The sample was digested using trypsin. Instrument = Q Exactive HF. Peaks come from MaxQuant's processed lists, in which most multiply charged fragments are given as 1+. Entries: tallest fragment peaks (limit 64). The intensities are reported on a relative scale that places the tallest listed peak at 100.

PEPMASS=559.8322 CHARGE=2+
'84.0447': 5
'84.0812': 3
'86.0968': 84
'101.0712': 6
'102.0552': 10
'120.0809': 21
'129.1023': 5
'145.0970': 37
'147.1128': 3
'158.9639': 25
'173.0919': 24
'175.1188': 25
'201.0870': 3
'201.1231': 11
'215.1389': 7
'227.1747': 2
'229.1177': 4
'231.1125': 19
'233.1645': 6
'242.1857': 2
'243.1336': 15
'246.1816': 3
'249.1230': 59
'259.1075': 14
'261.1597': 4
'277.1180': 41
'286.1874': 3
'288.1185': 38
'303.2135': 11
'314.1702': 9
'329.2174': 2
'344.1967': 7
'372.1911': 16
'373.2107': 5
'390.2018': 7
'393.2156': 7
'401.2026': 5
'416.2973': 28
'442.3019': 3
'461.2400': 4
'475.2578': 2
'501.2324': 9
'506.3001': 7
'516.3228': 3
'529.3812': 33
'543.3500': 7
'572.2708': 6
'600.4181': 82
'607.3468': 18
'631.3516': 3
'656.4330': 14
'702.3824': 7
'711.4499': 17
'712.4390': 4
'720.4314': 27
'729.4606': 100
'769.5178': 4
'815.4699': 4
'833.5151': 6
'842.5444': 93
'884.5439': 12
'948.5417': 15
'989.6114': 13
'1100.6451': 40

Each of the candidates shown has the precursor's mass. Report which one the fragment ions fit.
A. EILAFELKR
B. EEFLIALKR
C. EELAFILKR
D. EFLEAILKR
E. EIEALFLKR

D. The b and y ion matches total 5 for A, 5 for B, 5 for C, 10 for D and 5 for E.

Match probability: 99%
Ion assignments: imm. E-18 = 84.0447; imm. K-17 = 84.0812; imm. L/I = 86.0968; a1 = 102.0552; imm. F = 120.0809; internal EA-28 = 173.0919; y1 = 175.1188; internal EA = 201.0870; internal LE-28 = 215.1389; internal IL = 227.1747; internal FL-28 = 233.1645; internal LK = 242.1857; internal LE = 243.1336; a2 = 249.1230; b2-18 = 259.1075; internal FL = 261.1597; b2 = 277.1180; y2-17 = 286.1874; y2 = 303.2135; internal LEA = 314.1702; b3-18 = 372.1911; b3 = 390.2018; y3 = 416.2973; internal FLEA = 461.2400; b4-18 = 501.2324; y4 = 529.3812; b5-18 = 572.2708; y5 = 600.4181; y6-18 = 711.4499; y6-17 = 712.4390; y6 = 729.4606; y7 = 842.5444; y8 = 989.6114